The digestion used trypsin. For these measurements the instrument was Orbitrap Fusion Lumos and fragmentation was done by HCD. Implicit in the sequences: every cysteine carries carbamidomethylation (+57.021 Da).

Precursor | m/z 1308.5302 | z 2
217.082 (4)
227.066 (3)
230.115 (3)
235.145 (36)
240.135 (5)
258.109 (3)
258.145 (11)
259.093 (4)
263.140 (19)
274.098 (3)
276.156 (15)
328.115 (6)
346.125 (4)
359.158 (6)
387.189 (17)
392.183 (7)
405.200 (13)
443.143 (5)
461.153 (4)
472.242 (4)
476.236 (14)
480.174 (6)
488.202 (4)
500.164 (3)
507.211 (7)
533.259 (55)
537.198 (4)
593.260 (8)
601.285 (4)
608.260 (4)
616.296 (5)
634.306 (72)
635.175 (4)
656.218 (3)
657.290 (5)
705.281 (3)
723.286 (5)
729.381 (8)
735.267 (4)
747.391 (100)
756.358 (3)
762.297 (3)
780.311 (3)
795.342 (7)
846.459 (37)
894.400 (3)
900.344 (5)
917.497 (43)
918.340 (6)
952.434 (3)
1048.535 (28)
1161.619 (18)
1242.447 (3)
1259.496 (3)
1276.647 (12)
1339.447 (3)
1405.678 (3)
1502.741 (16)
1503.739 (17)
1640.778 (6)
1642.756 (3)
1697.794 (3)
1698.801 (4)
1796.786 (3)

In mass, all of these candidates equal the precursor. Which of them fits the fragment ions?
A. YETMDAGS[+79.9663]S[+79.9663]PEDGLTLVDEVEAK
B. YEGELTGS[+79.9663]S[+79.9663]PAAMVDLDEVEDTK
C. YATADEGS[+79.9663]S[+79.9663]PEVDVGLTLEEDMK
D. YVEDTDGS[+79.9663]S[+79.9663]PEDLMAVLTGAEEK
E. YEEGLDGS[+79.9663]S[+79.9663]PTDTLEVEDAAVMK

D.

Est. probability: 90%
Annotation: 217.08 -> internal DT | 230.12 -> internal TGA | 235.15 -> a2 | 258.11 -> internal GAE | 258.15 -> y2-18 | 259.09 -> internal EE | 263.14 -> b2 | 276.16 -> y2 | 328.12 -> internal EDT-18 | 346.13 -> internal EDT | 359.16 -> internal TGAE | 387.19 -> y3-18 | 392.18 -> b3 | 405.20 -> y3 | 461.15 -> internal EDTD | 476.24 -> y4 | 507.21 -> b4 | 533.26 -> y5 | 608.26 -> b5 | 616.30 -> y6-18 | 634.31 -> y6 | 657.29 -> internal PEDLMA | 705.28 -> b6-18 | 723.29 -> b6 | 729.38 -> y7-18 | 747.39 -> y7 | 762.30 -> b7-18 | 780.31 -> b7 | 846.46 -> y8 | 917.50 -> y9 | 1048.54 -> y10 | 1161.62 -> y11 | 1276.65 -> y12 | 1502.74 -> y14 | 1503.74 -> y14 M+1